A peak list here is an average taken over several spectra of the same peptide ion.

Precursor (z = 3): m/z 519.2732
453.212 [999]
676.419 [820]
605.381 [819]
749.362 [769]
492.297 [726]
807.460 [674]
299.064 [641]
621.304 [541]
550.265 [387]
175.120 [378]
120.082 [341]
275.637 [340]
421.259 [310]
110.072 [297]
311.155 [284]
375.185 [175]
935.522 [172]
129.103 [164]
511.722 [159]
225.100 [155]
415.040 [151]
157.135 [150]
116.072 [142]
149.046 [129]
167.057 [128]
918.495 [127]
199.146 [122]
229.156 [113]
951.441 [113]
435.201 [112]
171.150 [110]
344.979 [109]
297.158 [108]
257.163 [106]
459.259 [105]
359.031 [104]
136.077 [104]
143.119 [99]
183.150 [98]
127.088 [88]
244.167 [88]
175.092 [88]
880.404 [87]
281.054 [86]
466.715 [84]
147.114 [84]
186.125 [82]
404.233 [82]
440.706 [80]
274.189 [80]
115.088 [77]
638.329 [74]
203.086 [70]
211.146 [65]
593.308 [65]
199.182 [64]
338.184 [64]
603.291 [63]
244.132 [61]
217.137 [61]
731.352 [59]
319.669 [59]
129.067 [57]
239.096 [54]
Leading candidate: HSLDPAQMALAFVR (99%)
Formula: C69H110N20O19S; Calculated mass: 1554.7977 Da; Intensity explained: 72%
Interpreted peaks: y(1) at 175.12, y(2) at 274.19, y(3) at 421.26, y(4) at 492.30, y(5) at 605.38, y(6) at 676.42, y(7) at 807.46, y(7)++ at 404.23, y(8) at 935.52, b(2) at 225.10, b(3) at 338.18, b(4) at 453.21, b(5) at 550.27, b(5)++ at 275.64, b(6) at 621.30, b(6)++ at 311.16, b(7) at 749.36, b(7)++ at 375.19, b(8) at 880.40, b(8)++ at 440.71, b(9) at 951.44, y(2)-NH3 at 257.16, y(8)-NH3 at 918.50, b(4)-H2O at 435.20, b(6)-H2O at 603.29, b(7)-H2O at 731.35, a(6) at 593.31, MA-CO internal at 175.09, MA internal at 203.09, PAQ internal at 297.16, immonium H at 110.07, immonium F at 120.08

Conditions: In terms of species, the sample is from Escherichia coli. Fragmentation method: HCD.